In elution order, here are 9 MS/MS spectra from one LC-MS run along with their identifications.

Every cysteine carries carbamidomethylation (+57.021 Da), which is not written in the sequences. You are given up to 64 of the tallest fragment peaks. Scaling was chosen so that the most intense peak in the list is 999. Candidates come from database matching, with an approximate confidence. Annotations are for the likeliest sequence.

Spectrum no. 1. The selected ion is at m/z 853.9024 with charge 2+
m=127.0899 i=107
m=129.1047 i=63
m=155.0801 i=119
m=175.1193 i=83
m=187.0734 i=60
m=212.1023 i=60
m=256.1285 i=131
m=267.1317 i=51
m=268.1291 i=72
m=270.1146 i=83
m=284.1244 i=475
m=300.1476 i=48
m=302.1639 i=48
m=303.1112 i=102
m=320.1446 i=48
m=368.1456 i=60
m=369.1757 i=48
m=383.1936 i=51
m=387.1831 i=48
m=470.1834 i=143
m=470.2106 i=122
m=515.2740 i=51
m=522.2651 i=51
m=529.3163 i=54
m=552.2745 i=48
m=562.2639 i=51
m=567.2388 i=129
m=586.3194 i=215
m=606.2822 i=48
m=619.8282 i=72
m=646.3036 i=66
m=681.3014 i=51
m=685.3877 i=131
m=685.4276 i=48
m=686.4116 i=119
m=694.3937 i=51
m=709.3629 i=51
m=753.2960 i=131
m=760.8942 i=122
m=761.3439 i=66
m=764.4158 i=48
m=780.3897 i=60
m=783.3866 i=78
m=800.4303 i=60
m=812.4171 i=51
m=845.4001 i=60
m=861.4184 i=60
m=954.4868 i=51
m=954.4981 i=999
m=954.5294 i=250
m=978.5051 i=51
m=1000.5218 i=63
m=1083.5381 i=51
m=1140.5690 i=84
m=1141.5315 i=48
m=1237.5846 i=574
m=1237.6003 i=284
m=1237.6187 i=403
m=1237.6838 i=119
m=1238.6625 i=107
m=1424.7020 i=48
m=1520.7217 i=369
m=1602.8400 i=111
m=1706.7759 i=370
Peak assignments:
- y1, 175.1193
- y5, 529.3163
- y6, 586.3194
- y7, 685.3877
- y8, 800.4303
- y10, 954.4981
- y11, 1083.5381
- y12, 1140.5690
- y13, 1237.6187
- y16, 1520.7217
- b2, 187.0734
- b3, 284.1244
- b5, 470.1834
- b6, 567.2388
- b8, 753.2960
- y8-NH3, 783.3866
- y12-NH3++, 562.2639
- a3, 256.1285
- prec-NH3++, 845.4001
- int PG, 155.0801
- int PGDV, 369.1757
Proposed sequence: GEPGEPGEPGDVGPTGVR (prob. 99%)
Elemental formula: C71H111N21O28
Precursor error: -0.3 ppm
Backbone bonds with an ion: 11 of 17
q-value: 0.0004
Order not fixed by the main ion series: G1-E2, G4-E5, P9-G10, P14-V17

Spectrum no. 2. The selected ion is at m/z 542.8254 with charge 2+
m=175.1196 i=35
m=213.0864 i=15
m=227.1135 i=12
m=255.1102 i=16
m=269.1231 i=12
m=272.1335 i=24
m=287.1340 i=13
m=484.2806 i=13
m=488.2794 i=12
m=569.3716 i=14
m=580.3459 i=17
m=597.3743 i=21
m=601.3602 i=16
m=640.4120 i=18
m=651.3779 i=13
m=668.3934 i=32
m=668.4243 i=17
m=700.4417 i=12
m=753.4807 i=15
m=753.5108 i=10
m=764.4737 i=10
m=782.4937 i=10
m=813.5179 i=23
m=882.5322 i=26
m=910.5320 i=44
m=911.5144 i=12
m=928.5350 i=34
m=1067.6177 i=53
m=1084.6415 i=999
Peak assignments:
- y1, 175.1196
- y4, 488.2794
- y5, 601.3602
- y7, 813.5179
- y8, 928.5350
- b2, 272.1335
- b4, 484.2806
- b5, 597.3743
- b6, 668.3934
- b8, 910.5320
- y2-NH3, 287.1340
- y8-NH3, 911.5144
- b2-NH3, 255.1102
- b5-NH3, 580.3459
- b6-NH3, 651.3779
- b7-NH3, 764.4737
- a5, 569.3716
- a6, 640.4120
- a8, 882.5322
- prec, 1084.6415
Proposed sequence: RDVIIALER (prob. 99%)
Elemental formula: C47H85N15O14
Precursor error: -3.5 ppm
Backbone bonds with an ion: 6 of 8
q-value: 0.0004
Protein: Uncharacterized protein (TASK_LOCUS9884, A0A0R3WG90)
Order not fixed by the main ion series: V3-I4, L7-E8

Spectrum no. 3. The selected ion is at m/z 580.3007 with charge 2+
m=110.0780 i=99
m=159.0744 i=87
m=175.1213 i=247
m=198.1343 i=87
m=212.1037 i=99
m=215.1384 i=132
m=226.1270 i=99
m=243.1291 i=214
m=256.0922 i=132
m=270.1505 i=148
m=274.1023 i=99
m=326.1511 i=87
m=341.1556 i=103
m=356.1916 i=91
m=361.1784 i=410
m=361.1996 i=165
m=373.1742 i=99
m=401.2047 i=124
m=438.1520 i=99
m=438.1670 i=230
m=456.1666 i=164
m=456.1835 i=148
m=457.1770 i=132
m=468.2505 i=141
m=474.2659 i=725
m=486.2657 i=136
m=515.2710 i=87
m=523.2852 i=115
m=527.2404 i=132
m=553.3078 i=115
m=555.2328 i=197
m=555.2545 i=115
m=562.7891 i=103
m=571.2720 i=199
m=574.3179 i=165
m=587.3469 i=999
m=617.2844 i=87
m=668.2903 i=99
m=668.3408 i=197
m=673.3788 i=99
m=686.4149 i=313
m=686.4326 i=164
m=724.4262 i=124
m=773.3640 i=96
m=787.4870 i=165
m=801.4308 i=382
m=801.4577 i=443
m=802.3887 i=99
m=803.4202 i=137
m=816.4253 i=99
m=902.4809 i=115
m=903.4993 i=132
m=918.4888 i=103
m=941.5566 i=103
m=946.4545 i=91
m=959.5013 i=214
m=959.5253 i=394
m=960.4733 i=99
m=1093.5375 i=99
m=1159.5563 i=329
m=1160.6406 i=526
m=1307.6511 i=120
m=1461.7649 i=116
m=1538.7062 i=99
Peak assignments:
- y1, 175.1213
- y3, 361.1784
- y4, 474.2659
- y5, 587.3469
- y6, 686.4149
- y7, 801.4577
- y8, 902.4809
- y9, 959.5253
- b5-H2O, 456.1666
- b6-H2O, 555.2328
- int GTD-H2O, 256.0922
- int GTD, 274.1023
Proposed sequence: EAGTDVLLGER (prob. 99%)
Elemental formula: C48H82N14O19
Precursor error: -1.1 ppm
Backbone bonds with an ion: 8 of 10
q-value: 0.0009
Order not fixed by the main ion series: E1-A2, G9-E10

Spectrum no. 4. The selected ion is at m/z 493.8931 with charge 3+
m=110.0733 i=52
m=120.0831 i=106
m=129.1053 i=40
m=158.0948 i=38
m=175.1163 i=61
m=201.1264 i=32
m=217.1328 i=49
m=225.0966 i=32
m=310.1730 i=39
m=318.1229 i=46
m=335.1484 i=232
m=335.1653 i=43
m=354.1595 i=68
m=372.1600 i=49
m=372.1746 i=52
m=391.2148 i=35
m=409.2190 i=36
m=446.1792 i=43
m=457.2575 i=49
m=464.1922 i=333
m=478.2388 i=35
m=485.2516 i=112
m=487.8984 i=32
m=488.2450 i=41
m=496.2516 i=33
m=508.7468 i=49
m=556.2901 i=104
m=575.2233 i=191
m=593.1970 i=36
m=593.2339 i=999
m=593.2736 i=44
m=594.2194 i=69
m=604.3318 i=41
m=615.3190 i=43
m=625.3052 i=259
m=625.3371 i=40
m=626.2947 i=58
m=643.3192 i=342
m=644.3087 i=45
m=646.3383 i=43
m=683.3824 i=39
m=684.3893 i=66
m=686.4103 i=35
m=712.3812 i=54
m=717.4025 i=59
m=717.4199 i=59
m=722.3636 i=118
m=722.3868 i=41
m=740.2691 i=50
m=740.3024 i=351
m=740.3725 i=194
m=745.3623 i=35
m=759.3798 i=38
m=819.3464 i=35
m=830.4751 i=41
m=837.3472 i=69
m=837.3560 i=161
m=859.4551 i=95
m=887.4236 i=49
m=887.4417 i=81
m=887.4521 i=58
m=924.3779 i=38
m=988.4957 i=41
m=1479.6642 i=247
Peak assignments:
- y1, 175.1163
- y2, 335.1484
- y3, 464.1922
- y4, 593.2339
- y5, 740.3024
- y6, 837.3560
- y7, 924.3779
- b4, 485.2516
- b5, 556.2901
- b6, 643.3192
- b7, 740.3725
- b8, 887.4417
- b9++, 508.7468
- y1-NH3, 158.0948
- y2-NH3, 318.1229
- y3-H2O, 446.1792
- y4-H2O, 575.2233
- y6-H2O, 819.3464
- b3-H2O, 354.1595
- b6-H2O, 625.3052
- b7-H2O, 722.3636
- a4, 457.2575
- a7, 712.3812
- prec, 1479.6642
- int SH, 225.0966
- int SHIA, 409.2190
- H immonium, 110.0733
- F immonium, 120.0831
Proposed sequence: FSHIASPFEECR (prob. 99%)
Elemental formula: C65H94N18O20S
Precursor error: -2.5 ppm
Backbone bonds with an ion: 8 of 11
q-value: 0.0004
Order not fixed by the main ion series: F1-I4

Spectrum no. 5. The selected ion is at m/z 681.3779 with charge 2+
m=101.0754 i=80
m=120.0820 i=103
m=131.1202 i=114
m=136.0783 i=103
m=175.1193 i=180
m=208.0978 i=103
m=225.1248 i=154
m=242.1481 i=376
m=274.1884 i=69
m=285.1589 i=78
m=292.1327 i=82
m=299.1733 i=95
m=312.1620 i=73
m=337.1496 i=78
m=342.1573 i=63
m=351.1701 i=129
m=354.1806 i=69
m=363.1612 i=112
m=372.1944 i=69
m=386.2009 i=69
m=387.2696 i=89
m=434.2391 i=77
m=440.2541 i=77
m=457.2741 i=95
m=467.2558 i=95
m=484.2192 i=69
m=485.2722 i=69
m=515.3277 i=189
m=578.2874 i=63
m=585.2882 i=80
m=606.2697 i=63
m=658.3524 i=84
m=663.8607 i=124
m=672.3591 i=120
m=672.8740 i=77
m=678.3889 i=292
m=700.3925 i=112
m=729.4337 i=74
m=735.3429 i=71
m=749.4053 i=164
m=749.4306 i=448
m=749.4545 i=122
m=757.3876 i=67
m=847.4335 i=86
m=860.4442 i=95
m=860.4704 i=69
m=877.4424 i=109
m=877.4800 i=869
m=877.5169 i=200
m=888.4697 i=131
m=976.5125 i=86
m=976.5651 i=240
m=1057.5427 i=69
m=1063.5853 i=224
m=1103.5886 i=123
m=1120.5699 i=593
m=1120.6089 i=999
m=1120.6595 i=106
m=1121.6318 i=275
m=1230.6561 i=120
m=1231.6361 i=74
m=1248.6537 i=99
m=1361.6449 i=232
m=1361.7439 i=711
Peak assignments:
- y1, 175.1193
- y2, 274.1884
- y3, 387.2696
- y4, 515.3277
- y5, 678.3889
- y6, 749.4306
- y7, 877.4800
- y8, 976.5651
- y9, 1063.5853
- y10, 1120.6089
- y11, 1248.6537
- b2, 242.1481
- b3, 299.1733
- b4, 386.2009
- b5, 485.2722
- b8, 847.4335
- y7-NH3, 860.4704
- y10-NH3, 1103.5886
- y11-H2O, 1230.6561
- y11-NH3, 1231.6361
- b2-NH3, 225.1248
- b5-H2O, 467.2558
- a5, 457.2741
- prec-NH3++, 672.8740
- prec, 1361.7439
- Y immonium, 136.0783
Proposed sequence: LQGSVQAYQLVR (prob. 99%)
Elemental formula: C60H100N18O18
Precursor error: -3.7 ppm
Backbone bonds with an ion: 11 of 11
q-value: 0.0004
Order not fixed by the main ion series: none

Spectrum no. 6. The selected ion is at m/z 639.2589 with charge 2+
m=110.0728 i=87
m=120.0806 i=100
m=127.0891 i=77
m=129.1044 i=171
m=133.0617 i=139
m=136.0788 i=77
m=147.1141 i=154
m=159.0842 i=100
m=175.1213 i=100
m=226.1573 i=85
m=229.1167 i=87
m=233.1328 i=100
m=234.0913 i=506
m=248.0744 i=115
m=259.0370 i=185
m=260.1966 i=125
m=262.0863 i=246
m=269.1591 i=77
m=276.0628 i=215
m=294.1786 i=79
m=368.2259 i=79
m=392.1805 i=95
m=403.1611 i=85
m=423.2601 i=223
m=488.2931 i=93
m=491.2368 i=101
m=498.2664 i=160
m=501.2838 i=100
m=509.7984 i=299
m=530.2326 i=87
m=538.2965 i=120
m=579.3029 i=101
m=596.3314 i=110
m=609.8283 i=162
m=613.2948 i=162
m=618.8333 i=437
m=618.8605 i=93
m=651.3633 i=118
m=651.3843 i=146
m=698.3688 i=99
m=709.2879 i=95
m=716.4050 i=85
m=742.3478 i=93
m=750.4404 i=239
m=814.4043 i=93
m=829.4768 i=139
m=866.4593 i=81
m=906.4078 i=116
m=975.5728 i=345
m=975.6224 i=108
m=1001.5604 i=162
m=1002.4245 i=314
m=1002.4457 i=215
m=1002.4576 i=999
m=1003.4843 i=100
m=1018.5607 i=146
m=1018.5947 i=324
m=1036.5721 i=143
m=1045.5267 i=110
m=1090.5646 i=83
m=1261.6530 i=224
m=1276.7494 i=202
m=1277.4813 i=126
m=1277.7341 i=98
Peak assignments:
- y1, 147.1141
- y2, 294.1786
- y4, 498.2664
- y5, 613.2948
- y6, 742.3478
- y8, 1002.4576
- b2, 276.0628
- a2, 248.0744
- F immonium, 120.0806
Proposed sequence: DCPYEDGFFK (prob. 99%)
Elemental formula: C58H76N12O19S
Precursor error: -3.0 ppm
Backbone bonds with an ion: 6 of 9
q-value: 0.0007
Order not fixed by the main ion series: D1-C2, P3-Y4, G7-F8

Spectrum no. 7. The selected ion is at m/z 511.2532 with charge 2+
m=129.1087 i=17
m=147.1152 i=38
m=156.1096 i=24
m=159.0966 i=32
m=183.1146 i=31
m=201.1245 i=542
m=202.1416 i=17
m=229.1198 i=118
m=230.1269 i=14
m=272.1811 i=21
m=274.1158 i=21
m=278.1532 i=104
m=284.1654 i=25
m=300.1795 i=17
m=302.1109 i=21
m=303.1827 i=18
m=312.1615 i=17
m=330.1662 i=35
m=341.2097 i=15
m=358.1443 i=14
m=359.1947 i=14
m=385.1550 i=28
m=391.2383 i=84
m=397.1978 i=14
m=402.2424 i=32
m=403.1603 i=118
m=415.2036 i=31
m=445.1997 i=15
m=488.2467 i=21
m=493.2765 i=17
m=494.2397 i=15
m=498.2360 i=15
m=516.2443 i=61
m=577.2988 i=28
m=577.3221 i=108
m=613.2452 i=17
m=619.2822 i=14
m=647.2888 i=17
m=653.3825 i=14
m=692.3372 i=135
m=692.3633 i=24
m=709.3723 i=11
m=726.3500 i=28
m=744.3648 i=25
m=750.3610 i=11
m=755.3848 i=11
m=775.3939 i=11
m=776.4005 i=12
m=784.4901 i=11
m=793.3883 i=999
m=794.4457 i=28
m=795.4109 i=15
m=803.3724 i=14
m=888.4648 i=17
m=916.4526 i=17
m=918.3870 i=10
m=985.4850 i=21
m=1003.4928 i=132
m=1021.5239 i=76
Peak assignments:
- y1, 147.1152
- y2, 278.1532
- y3, 391.2383
- y4, 577.3221
- y5, 692.3372
- y6, 793.3883
- y6++, 397.1978
- b2, 229.1198
- b3, 330.1662
- b4, 445.1997
- b6, 744.3648
- y6-H2O, 775.3939
- y7-H2O, 888.4648
- b3-H2O, 312.1615
- b6-H2O, 726.3500
- a2, 201.1245
- int TDW, 403.1603
- int LTDW, 516.2443
Proposed sequence: DLTDWLMK (prob. 99%)
Elemental formula: C46H72N10O14S
Precursor error: -3.1 ppm
Backbone bonds with an ion: 6 of 7
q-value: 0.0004
Order not fixed by the main ion series: D1-L2

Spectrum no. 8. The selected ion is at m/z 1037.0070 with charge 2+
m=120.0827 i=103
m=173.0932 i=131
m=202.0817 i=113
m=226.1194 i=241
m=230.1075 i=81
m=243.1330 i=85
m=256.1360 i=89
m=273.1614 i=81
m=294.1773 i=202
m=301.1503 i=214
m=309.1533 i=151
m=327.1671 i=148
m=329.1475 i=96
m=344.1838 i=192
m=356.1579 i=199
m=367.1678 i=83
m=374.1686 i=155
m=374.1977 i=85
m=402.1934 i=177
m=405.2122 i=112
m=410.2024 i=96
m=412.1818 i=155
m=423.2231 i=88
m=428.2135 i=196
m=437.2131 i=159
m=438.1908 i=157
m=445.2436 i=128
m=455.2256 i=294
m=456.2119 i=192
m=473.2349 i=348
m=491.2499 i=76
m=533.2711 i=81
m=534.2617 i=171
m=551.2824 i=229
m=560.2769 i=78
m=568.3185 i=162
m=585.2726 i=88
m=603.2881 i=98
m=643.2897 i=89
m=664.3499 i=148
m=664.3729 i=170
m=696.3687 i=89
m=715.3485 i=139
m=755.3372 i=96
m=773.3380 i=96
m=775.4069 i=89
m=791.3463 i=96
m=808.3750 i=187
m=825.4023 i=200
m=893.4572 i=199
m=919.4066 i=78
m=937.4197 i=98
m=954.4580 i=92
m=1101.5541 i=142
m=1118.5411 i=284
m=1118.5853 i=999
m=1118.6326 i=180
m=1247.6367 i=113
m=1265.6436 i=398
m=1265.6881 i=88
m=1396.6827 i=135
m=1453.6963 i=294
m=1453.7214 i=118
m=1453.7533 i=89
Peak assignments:
- y2, 294.1773
- y3, 423.2231
- y4, 551.2824
- y5, 664.3729
- y7, 893.4572
- y9, 1118.5853
- y10, 1265.6436
- y11, 1396.6827
- y12, 1453.7214
- b2, 173.0932
- b4, 374.1686
- b5, 473.2349
- b8, 808.3750
- y3-H2O, 405.2122
- y4-H2O, 533.2711
- y4-NH3, 534.2617
- y6-NH3, 775.4069
- y9-NH3, 1101.5541
- y10-H2O, 1247.6367
- b4-H2O, 356.1579
- b5-H2O, 455.2256
- b5-NH3, 456.2119
- b6-NH3, 603.2881
- b8-NH3, 791.3463
- b9-H2O, 937.4197
- a5, 445.2436
- int SN, 202.0817
- int PQ, 226.1194
- int SNV, 301.1503
- int PQT-H2O, 309.1533
- int PQT, 327.1671
- int PQTQIQ, 696.3687
- F immonium, 120.0827
Proposed sequence: ATSNVFGMFPQTQIQEFK (prob. 99%)
Elemental formula: C94H141N23O28S
Precursor error: -2.1 ppm
Backbone bonds with an ion: 12 of 17
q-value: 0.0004
Order not fixed by the main ion series: A1-T2, S3-N4, P10-Q11, T12-Q13, F17-K18

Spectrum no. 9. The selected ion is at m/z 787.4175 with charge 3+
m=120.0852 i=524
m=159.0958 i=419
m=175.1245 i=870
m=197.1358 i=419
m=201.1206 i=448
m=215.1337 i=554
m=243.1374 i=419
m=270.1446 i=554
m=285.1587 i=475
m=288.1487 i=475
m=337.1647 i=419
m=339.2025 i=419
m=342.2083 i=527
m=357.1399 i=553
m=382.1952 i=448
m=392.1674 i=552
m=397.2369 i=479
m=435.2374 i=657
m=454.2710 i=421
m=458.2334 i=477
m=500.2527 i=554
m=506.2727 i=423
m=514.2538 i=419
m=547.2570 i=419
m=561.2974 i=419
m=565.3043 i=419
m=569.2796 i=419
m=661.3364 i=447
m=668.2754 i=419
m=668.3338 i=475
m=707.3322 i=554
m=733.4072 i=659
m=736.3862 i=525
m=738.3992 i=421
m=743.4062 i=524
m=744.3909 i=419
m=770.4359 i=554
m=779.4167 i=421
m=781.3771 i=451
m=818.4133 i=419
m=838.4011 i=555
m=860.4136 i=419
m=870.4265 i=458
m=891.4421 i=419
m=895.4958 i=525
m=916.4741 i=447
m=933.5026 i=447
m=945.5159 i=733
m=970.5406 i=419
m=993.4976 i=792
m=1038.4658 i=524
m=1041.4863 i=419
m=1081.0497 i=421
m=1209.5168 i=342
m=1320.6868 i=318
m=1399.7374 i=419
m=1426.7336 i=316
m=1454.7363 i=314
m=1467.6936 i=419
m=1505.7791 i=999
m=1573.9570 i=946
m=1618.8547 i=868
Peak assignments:
- y3, 435.2374
- y8, 993.4976
- y11, 1320.6868
- y13, 1505.7791
- y16++, 916.4741
- b2, 201.1206
- b16, 1618.8547
- y13-H2O++, 744.3909
- b3-H2O, 270.1446
- b5-H2O, 454.2710
Proposed sequence: SLSALGNVINALVDNHAHVPYR (prob. 90%)
Elemental formula: C104H166N32O31
Precursor error: -3.8 ppm
Backbone bonds with an ion: 7 of 21
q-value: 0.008
Order not fixed by the main ion series: S1-L2, S3-G6, N7-I9, N10-A11, L12-D14, N15-H16, A17-V19, P20-R22

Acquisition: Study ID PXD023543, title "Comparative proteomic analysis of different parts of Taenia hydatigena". Organism of origin: Taenia hydatigena. The protease used was trypsin. The instrument in this experiment was TripleTOF 5600.